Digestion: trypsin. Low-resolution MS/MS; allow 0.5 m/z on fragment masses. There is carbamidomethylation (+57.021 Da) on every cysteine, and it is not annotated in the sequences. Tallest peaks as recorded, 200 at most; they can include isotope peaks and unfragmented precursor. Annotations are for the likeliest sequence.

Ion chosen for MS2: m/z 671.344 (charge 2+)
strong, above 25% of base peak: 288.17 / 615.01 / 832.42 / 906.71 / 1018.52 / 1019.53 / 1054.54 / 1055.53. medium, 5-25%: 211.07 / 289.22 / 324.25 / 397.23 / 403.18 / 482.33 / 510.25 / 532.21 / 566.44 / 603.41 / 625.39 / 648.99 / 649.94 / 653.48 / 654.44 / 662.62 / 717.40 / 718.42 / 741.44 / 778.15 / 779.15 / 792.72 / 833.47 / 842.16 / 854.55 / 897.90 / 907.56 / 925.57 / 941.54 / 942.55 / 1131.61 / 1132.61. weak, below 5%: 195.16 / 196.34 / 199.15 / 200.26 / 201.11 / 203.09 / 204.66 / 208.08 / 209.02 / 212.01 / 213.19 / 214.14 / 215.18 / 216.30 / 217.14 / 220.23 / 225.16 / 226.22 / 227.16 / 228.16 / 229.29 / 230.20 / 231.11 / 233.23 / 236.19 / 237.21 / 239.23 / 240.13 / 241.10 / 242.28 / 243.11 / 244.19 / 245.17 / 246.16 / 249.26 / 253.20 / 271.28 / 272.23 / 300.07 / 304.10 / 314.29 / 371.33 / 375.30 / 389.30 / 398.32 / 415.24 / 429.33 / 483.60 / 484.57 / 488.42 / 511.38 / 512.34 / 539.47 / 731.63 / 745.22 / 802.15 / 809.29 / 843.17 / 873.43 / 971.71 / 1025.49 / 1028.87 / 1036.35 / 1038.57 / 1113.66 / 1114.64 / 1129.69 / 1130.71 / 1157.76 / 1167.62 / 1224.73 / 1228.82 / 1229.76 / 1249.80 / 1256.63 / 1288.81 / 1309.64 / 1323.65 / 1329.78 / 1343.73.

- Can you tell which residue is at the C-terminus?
  Residue: arginine (R).

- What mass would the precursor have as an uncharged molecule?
  Subtract 1.00728 from the m/z and multiply the result by 2: 1340.673 Da.

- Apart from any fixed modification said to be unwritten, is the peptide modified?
  None to report.

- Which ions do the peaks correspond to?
  288.17 is y2 +LR, 403.18 is y3 +D, 532.21 is y4 +E, 603.41 is y5 +A, 717.40 is y6 +N, 832.42 is y7 +D, 1018.52 is y8 +W, 1131.61 is y9 +L, 566.44 is y9^2+, 615.01 is y10^2+ +P, 211.07 is b2 +LP, 324.25 is b3 +L, 510.25 is b4 +W, 625.39 is b5 +D, 1054.54 is b9, 271.28 is y2-NH3, 482.33 is a4, 662.62 is precursor-H2O^2+, 511.38 is b4 isotope, 718.42 is y6 isotope, 833.47 is y7 isotope, 1019.53 is y8 isotope, 1055.53 is b9 isotope, 1132.61 is y9 isotope

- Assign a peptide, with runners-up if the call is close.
    LPLWDNAEDLR [firm]